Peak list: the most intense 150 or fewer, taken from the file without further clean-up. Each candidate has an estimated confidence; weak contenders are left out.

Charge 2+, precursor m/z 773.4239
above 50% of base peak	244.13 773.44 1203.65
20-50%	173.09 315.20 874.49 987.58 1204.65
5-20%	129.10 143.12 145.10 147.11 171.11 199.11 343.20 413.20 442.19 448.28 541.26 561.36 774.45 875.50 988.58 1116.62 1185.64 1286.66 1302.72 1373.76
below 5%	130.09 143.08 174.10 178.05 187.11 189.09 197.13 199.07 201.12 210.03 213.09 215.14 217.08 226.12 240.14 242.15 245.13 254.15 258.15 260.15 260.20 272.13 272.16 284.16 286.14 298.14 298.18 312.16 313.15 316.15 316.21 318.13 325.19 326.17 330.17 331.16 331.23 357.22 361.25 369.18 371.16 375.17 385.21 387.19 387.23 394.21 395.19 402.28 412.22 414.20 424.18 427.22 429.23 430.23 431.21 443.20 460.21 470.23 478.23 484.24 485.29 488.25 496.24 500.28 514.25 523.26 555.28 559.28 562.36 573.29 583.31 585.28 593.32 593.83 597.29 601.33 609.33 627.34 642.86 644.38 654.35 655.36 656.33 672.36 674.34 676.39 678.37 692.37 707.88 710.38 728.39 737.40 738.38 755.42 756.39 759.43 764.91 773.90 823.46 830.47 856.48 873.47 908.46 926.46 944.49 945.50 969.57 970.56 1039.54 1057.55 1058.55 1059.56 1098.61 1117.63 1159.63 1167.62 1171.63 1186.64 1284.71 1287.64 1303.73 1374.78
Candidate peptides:
#1 TAAVSELTPDLSTIK (confidence 0.99)
Molecular formula: C67H116N16O25; Theoretical neutral mass: 1544.8298 Da; Bonds covered: 12 of 14; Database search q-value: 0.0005; Order not fixed by the main ion series: T1-A2, T8-P9
Interpreted peaks: y_1-18 = 129.10, y_1-17 = 130.09, internal-AA = 143.08, internal-AV-28 = 143.12, a_2 = 145.10, y_1 = 147.11, internal-AV = 171.11, b_2 = 173.09, b_2 isotope = 174.10, internal-VS = 187.11, internal-ST = 189.09, internal-LT-18 = 197.13, internal-SE-18 = 199.07, internal-TP = 199.11, internal-LS = 201.12, internal-PD = 213.09, internal-LT = 215.14, internal-SE = 217.08, b_3-18 = 226.12, internal-AVS-18 = 240.14, internal-AAV = 242.15, b_3 = 244.13, b_3 isotope = 245.13, internal-AVS = 258.15, y_2 = 260.20, internal-VSE-18 = 298.14, internal-SEL-18 = 312.16, a_4 = 315.20, internal-VSE = 316.15, a_4 isotope = 316.21, b_4-18 = 325.19, internal-PDL = 326.17, internal-SEL = 330.17, b_4 = 343.20, y_3 = 361.25, internal-AVSE = 387.19, b_5-18 = 412.22, internal-PDLS = 413.20, internal-LTPD = 427.22, y_8-17^2 = 429.23, b_5 = 430.23, internal-SELT = 431.21, y_4 = 448.28, y_9-18^2 = 485.29, internal-PDLST = 514.25, b_6-18 = 541.26, b_6 = 559.28, y_5 = 561.36, y_5 isotope = 562.36, y_11-18^2 = 593.32, y_11-18^2 isotope = 593.83, internal-PDLSTI = 627.34, y_12-18^2 = 642.86, b_7-18 = 654.35, b_7 = 672.36, y_6 = 676.39, y_13-18^2 = 678.37, p-17^2 = 764.91, y_8-18 = 856.48, y_8 = 874.49, y_8 isotope = 875.50, y_9-18 = 969.57, y_9-18 isotope = 970.56, y_9 = 987.58, y_9 isotope = 988.58, y_10-18 = 1098.61, y_10 = 1116.62, y_10 isotope = 1117.63, y_11-18 = 1185.64, y_11-18 isotope = 1186.64, y_11 = 1203.65, y_11 isotope = 1204.65, y_12-18 = 1284.71, b_13 = 1286.66, y_12 = 1302.72, y_12 isotope = 1303.73, y_13 = 1373.76

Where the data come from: Proteins were proteolysed with trypsin. Instrument for these spectra: Q Exactive.